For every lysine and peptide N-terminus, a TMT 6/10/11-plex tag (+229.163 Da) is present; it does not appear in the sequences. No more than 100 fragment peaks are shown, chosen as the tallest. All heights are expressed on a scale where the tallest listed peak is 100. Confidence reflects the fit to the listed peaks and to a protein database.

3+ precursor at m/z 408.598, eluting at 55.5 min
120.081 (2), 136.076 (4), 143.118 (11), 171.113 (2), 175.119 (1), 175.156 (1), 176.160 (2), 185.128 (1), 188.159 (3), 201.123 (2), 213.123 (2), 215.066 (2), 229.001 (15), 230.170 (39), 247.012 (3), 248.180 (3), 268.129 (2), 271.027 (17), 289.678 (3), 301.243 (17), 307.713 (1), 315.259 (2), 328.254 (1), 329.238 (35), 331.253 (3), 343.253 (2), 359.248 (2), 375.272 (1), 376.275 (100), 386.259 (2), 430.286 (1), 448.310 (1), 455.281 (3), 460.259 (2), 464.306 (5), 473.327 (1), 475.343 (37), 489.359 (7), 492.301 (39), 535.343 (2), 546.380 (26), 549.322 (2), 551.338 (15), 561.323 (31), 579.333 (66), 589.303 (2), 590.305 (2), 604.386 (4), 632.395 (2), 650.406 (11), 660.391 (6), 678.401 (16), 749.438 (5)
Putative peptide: VYSVAVK (99%)
Molecular formula: C52[13C]8H100N10[15N]2O14 | Matched intensity: 83% | Cleavages seen: 6 of 6 | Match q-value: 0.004 | Source protein: GM14617p (Mccc1, Q9V9T5) | Location: 536-542 | Species: Drosophila melanogaster | Measured neutral mass: 1222.772 Da
Explained peaks:
- y1, 376.275
- b3, 579.333
- b2, 492.301
- tag ion, 230.170
- y2, 475.343
- b1, 329.238
- b3-H2O, 561.323
- y3, 546.380
- a1, 301.243
- b4, 678.401
- a3, 551.338
- a4, 650.406
- internal-VA-CO, 143.118
- b4-H2O, 660.391
- b5, 749.438
- a2, 464.306
- Imm-Y, 136.076
- y1-NH3, 359.248
- internal-VA, 171.113

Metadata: The material is from Drosophila melanogaster. Conditions of this sample: run type: fraction series; strain: w1118; material: thorax (skeletal muscle), male; mixed conditions: age 1 week and 8 weeks; fraction: 7. The digestion used trypsin. Tandem mass spectra were obtained on Orbitrap Fusion by means of HCD fragmentation.